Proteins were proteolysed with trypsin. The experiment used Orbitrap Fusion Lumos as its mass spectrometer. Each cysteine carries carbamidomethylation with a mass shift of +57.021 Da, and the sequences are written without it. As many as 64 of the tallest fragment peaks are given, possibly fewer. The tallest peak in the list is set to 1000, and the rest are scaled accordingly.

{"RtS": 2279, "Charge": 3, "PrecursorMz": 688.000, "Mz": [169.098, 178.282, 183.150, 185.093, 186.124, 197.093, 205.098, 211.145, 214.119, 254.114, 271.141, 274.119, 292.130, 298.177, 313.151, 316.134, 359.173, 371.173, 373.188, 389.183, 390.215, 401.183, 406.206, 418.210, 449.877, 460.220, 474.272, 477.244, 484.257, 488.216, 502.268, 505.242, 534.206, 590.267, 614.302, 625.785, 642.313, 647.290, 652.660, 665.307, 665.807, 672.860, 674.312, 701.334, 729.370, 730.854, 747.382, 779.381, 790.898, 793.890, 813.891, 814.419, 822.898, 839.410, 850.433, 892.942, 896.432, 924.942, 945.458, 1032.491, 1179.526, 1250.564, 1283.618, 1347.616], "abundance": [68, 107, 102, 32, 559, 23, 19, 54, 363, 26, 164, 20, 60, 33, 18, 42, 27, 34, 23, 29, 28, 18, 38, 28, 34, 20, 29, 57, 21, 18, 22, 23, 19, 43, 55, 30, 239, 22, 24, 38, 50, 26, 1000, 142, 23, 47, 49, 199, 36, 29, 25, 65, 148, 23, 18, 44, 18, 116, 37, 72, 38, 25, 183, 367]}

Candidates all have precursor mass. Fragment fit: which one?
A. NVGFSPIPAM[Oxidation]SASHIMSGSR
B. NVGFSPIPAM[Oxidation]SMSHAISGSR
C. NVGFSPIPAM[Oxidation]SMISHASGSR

Final answer: C, NVGFSPIPAM[Oxidation]SMISHASGSR. b and y ions matched: 18 for A, 19 for B and 22 for C.

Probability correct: 0.99
Marked peaks: 674.312 y13^2, 186.124 a2, 1347.616 y13, 214.119 b2, 642.313 y13-CH4SO^2, 779.381 y15^2, 1283.618 y13-CH4SO, 271.141 b3, 822.898 y16^2, 701.334 y7, 924.942 y18^2, 183.150 internal-PI-CO, 1032.491 y10, 169.098 internal-PA, 814.419 y8, 292.130 internal-GFS, 477.244 y5, 614.302 y6, 211.145 internal-PI, 665.807 y13-H2O^2+i, 747.382 y15-CH4SO^2, 730.854 y14^2, 892.942 y18-CH4SO^2, 590.267 y11^2, 316.134 internal-PAM[Oxidation], 1179.526 y11, 406.206 y4, 665.307 y13-H2O^2, 945.458 y9, 790.898 y16-CH4SO^2, 298.177 internal-SPI, 185.093 internal-SP, 625.785 y12^2, 389.183 y4-NH3, 418.210 b4, 390.215 a4, 254.114 b3-NH3, 1250.564 y12, 813.891 y16-H2O^2, 505.242 b5, 197.093 b2-NH3, 647.290 internal-PAM[Oxidation]SMI, 460.220 y5-NH3, 274.119 internal-GFS-H2O, 534.206 internal-PAM[Oxidation]SM, 205.098 internal-GF, 401.183 b4-NH3, 896.432 y17^2, 488.216 b5-NH3